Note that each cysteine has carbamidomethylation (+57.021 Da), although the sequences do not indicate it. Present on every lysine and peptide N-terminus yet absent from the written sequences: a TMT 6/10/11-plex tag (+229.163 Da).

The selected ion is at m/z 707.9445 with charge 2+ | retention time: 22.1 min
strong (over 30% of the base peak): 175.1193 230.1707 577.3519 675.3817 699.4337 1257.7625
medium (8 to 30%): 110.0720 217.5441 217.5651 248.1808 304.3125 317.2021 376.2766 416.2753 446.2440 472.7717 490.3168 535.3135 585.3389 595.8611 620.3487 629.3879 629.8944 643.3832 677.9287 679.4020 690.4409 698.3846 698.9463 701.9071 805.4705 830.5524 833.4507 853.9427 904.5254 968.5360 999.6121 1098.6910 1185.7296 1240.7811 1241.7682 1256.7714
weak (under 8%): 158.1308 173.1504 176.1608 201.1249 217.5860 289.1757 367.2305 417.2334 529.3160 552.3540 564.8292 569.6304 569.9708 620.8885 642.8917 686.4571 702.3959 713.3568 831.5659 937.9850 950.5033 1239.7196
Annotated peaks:
- 175.1193: y1
- 585.3389: y5
- 999.6121: y7
- 1098.6910: y8
- 317.2021: b1
- 416.2753: b2
- 830.5524: b4
- 1240.7811: b8
- 620.8885: b8++
- 698.9463: prec-H2O++
- 699.4337: prec-NH3++
- 230.1707: whole tag
Call: SVGKPALER (0.98)
Mods: only the fixed ones | Elemental formula: C57[13C]8H113N15[15N]2O17 | Mass error: +2.5 ppm | Explained intensity: 35% | Bonds covered: 4 of 8 | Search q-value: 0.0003 | Residues the ladder does not order: G3-K4, P5-E8

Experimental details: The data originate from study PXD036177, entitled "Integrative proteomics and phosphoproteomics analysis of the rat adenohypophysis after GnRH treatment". Taxon: Rattus norvegicus. Recorded for this sample: material: adenohypophysis; multiplexed conditions: negative control and GnRH (gonadorelin) treated. The peptides result from digestion with trypsin. Spectra were acquired by HCD fragmentation; the instrument was Q Exactive HF.